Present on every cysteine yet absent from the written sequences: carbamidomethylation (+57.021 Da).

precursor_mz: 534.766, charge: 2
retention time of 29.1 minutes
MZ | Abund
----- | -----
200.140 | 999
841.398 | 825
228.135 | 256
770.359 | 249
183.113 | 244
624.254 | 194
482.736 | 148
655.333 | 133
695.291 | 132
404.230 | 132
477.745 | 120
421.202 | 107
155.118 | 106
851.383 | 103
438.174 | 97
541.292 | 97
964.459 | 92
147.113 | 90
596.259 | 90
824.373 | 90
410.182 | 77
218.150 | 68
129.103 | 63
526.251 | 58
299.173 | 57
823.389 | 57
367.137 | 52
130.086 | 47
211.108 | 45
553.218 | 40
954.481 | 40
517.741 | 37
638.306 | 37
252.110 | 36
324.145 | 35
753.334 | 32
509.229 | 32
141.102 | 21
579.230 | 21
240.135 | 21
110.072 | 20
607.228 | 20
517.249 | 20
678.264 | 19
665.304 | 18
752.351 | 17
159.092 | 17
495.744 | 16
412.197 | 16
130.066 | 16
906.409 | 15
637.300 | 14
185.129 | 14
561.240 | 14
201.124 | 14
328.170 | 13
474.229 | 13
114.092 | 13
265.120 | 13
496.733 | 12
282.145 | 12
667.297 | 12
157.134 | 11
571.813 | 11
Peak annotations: {"147.113": "y1", "218.150": "y2", "404.230": "y3", "541.292": "y4", "655.333": "y5", "328.170": "y5++", "770.359": "y6", "841.398": "y7", "421.202": "y7++", "954.481": "y8", "477.745": "y8++", "228.135": "b2", "299.173": "b3", "665.304": "b6", "851.383": "b7", "129.103": "y1-H2O", "130.086": "y1-NH3", "201.124": "y2-NH3", "638.306": "y5-NH3", "752.351": "y6-H2O", "753.334": "y6-NH3", "823.389": "y7-H2O", "824.373": "y7-NH3", "412.197": "y7-H2O++", "211.108": "b2-NH3", "282.145": "b3-NH3", "200.140": "a2", "526.251": "precursor-NH3++", "157.134": "internal LA-CO", "185.129": "internal LA", "252.110": "internal NH", "324.145": "internal HW", "367.137": "internal DNH", "438.174": "internal ADNH", "509.229": "internal NHWA", "553.218": "internal DNHW", "110.072": "imm(H)", "159.092": "imm(W)"}
Interpretation: NLADNHWAK - confident
Elemental formula: C47H69N15O14
Calculated mass: 1067.5148 Da
Bonds covered: 8 of 8
Protein match: S-adenosylmethionine sensor upstream of mTORC1 (SAMTOR, Q1RMZ1)
Protein positions: 80-88
Species: Homo sapiens

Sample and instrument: Taxon: Homo sapiens. Protein digestion was performed with trypsin. Dissociation method: HCD.